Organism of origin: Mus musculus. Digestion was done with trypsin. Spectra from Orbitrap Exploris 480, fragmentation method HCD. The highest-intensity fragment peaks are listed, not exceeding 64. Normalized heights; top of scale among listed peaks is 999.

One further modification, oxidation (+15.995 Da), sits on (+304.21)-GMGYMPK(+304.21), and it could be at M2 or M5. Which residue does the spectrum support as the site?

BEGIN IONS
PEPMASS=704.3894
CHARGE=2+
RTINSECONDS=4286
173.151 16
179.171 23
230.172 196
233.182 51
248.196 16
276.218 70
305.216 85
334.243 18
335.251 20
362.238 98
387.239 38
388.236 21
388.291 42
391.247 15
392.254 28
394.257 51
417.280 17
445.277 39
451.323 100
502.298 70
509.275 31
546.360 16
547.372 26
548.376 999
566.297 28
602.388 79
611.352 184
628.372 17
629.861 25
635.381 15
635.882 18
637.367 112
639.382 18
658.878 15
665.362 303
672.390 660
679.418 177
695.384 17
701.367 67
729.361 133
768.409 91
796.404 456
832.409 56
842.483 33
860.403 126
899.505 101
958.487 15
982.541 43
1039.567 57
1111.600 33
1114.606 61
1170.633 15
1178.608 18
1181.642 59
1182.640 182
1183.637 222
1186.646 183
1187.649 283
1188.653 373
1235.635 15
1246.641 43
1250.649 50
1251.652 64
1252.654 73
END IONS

Modified at M2: (+304.21)-GM(+15.99)GYMPK(+304.21). Fits M2, not M5: y(3) at 679.418, b(4) at 729.361 and y(5) at 899.505.

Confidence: very high
Peak annotations: y(1) (451.323), y(2) (548.376), y(3) (679.418), y(4) (842.483), y(5) (899.505), b(1) (362.238), b(2) (509.275), b(3) (566.297), b(4) (729.361), b(5) (860.403), y(6)-CH4SO (982.541), b(2)-CH4SO (445.277), b(3)-CH4SO (502.298), b(4)-CH4SO (665.362), b(5)-CH4SO (796.404), a(1) (334.243), a(4) (701.367), a(5) (832.409), precursor-CH4SO 2+ (672.390), precursor-H2O 2+ (695.384), cleaved tag (305.216)